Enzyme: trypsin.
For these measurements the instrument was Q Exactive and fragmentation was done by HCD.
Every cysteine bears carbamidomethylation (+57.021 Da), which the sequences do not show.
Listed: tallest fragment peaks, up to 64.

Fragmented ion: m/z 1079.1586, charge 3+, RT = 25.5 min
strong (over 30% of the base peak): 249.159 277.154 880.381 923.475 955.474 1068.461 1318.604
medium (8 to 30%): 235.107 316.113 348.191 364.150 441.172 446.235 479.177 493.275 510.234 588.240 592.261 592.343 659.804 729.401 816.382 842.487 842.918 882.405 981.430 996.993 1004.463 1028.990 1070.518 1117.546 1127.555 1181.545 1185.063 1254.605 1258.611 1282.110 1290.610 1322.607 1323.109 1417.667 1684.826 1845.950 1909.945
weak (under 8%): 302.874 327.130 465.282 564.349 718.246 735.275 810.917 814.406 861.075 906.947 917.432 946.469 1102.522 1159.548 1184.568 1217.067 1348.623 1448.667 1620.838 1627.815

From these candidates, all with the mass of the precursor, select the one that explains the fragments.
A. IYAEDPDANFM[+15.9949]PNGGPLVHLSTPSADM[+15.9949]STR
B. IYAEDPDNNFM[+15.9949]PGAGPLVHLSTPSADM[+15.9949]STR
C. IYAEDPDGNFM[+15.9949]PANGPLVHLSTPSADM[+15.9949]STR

Best fit: B
b and y ions matched in the spectrum: 16 for A, 22 for B and 16 for C.

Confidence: confident, 99%
Peak assignments: 235.107: internal-YA, 249.159: a2, 277.154: b2, 316.113: internal-AED, 327.130: internal-PDN, 348.191: b3, 364.150: internal-YAE, 441.172: internal-PDNN, 446.235: y4-CH4SO, 479.177: internal-YAED, 493.275: internal-PGAGPL, 510.234: y4, 588.240: internal-PDNNF, 592.261: b5, 659.804: y12^2, 735.275: internal-PDNNFM[+15.9949], 810.917: y16-CH4SO^2, 814.406: y15^2, 816.382: y8-CH4SO, 842.918: y16^2, 880.381: y8, 906.947: y18^2, 917.432: y9-CH4SO, 923.475: y19-CH4SO^2, 946.469: y19-H2O^2, 955.474: y19^2, 981.430: y9, 996.993: y20-CH4SO^2, 1004.463: y10-CH4SO, 1028.990: y20^2, 1068.461: y10, 1102.522: y21^2, 1117.546: y11-CH4SO, 1127.555: y22-CH4SO^2, 1159.548: y22^2, 1181.545: y11, 1254.605: y12-CH4SO, 1290.610: y25-CH4SO^2, 1318.604: y12, 1322.607: y25^2, 1323.109: y25^2+i, 1417.667: y13, 1620.838: y16-CH4SO, 1627.815: y15, 1684.826: y16, 1845.950: y19-CH4SO, 1909.945: y19